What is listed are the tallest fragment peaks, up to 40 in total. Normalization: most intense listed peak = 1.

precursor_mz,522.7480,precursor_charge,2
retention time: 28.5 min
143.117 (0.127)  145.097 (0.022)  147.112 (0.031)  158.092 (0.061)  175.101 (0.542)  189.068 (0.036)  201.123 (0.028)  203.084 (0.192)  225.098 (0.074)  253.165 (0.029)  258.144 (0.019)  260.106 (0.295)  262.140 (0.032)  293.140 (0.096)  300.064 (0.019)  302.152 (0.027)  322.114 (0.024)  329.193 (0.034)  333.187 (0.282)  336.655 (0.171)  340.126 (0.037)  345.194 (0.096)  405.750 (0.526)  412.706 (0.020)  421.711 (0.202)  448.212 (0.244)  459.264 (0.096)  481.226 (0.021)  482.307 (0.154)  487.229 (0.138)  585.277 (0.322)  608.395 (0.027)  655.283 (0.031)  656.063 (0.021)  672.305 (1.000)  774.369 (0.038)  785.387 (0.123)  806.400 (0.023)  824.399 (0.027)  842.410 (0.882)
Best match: AMGISHDSAR, probability 99%
PTMs: none | Chemical formula: C41H69N15O15S | Monoisotopic mass: 1043.4818 Da | Mass error: -0.4 ppm | Share of listed intensity explained: 70% | Bonds covered: 7 of 9 | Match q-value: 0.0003 | Measured neutral mass: 1043.481 Da
Peaks accounted for: 158.092 y1-NH3; 189.068 int(MG); 201.123 int(IS); 203.084 b2; 225.098 int(SH); 258.144 int(GIS); 260.106 b3; 293.140 y5^2; 302.152 int(MGI); 322.114 int(SHD-H2O); 333.187 y3; 336.655 y6^2; 340.126 int(SHD); 412.706 y8-H2O^2; 421.711 y8^2; 448.212 y4; 487.229 y9^2; 585.277 y5; 655.283 y6-NH3; 672.305 y6; 785.387 y7; 824.399 y8-H2O; 842.410 y8

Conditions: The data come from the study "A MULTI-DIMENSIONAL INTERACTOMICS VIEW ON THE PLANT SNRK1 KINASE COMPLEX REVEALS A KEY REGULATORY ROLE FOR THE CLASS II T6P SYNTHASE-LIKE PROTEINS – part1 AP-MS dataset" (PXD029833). The sample originates from Arabidopsis thaliana. Protease used: trypsin.